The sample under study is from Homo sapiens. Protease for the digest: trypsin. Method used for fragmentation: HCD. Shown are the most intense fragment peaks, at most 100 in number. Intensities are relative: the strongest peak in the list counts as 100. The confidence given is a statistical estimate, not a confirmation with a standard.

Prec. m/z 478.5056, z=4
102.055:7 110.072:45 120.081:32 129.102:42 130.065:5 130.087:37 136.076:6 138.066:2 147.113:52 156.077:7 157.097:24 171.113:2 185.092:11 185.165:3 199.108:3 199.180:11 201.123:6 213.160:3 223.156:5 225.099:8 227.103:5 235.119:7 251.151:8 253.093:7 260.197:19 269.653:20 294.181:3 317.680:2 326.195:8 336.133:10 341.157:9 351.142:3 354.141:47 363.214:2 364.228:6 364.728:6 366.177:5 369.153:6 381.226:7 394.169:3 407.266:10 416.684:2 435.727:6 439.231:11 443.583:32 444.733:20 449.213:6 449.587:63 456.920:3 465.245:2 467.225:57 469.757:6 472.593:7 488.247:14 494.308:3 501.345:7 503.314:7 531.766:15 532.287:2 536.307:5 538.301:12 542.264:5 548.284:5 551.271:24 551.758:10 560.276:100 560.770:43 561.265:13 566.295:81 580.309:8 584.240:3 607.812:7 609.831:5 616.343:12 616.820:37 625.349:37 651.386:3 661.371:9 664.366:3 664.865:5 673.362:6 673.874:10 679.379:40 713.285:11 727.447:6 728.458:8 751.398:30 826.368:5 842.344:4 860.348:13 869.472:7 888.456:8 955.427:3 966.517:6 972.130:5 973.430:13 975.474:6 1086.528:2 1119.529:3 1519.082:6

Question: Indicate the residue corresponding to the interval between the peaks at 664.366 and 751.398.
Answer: The spacing of 87.032 matches serine (S), whose residue mass is 87.032.

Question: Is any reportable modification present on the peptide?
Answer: None.

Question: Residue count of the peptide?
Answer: Residues: 17.

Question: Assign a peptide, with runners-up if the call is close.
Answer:
1. TDHLVLLGSSHSQEFLK | 99%

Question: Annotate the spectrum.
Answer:
mz,ion
102.055,imm(E)
110.072,imm(H)
120.081,imm(F)
129.102,y1-18
130.087,y1-17
147.113,y1
171.113,int(LG)
185.165,int(LV-28)
213.160,int(LV)
223.156,int(HL-28)
225.099,int(SH)
251.151,int(HL)
253.093,int(DH)
260.197,y2
336.133,b3-18
354.141,b3
366.177,int(DHL)
369.153,int(GSSH)
407.266,y3
435.727,y7-18(2+)
439.231,a4
444.733,y7(2+)
449.213,b4-18
465.245,int(DHLV)
467.225,b4
488.247,y8(2+)
531.766,y9(2+)
536.307,y4
538.301,a5
548.284,b5-18
551.271,b15(3+)
551.758,y10-17(2+)
560.276,y10(2+)
566.295,b5
607.812,y11-18(2+)
616.820,y11(2+)
651.386,a6
661.371,b6-18
664.366,y5
673.362,y12(2+)
679.379,b6
751.398,y6
888.456,y7

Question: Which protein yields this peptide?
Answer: Protein transport protein Sec16B (SEC16B, Q96JE7), residues 581 to 597.

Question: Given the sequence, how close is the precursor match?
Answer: m/z calculated: 478.5047. Resulting error: +1.8 ppm.

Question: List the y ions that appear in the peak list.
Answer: y1, y2, y3, y4, y5, y6, y7, y8, y9, y10, y11 and y12.

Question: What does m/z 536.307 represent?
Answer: m/z 536.307 = y4; the last 4 residues (EFLK), charge 1+.